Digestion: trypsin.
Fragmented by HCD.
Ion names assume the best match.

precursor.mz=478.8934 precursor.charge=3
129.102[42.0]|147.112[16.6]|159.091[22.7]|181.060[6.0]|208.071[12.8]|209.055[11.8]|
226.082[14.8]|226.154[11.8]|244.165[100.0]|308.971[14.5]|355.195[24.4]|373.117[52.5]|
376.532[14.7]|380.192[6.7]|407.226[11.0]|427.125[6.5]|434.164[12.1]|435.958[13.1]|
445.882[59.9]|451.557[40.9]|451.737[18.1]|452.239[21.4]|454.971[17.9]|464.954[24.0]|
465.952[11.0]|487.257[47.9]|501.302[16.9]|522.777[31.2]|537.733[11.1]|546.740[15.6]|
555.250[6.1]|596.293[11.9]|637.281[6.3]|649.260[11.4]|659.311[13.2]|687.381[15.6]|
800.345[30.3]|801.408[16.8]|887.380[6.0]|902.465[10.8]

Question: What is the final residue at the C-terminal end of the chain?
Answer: Lysine (K).

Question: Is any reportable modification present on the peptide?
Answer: Yes, the following: oxidation on M3.

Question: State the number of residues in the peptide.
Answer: A total of 12 residues.

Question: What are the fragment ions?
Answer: 147.112 (y1 +K), 244.165 (y2 +P), 501.302 (y4 +KE), 687.381 (y5 +W), 902.465 (y7 +TN), 451.737 (y7++), 487.257 (y8++ +A), 522.777 (y9++ +A), 596.293 (y10++ +M[+15.9949]), 129.102 (y1-H2O), 226.154 (y2-H2O), 355.195 (y3-H2O), 226.082 (b2-H2O), 373.117 (b3-H2O), 159.091 (imm W)

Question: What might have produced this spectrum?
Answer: ENM[+15.9949]AATNWKEPK
Match probability: 0.99

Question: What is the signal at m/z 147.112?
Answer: The peak at m/z 147.112 is the ion y1, which here means the last residue (K), charge 1+.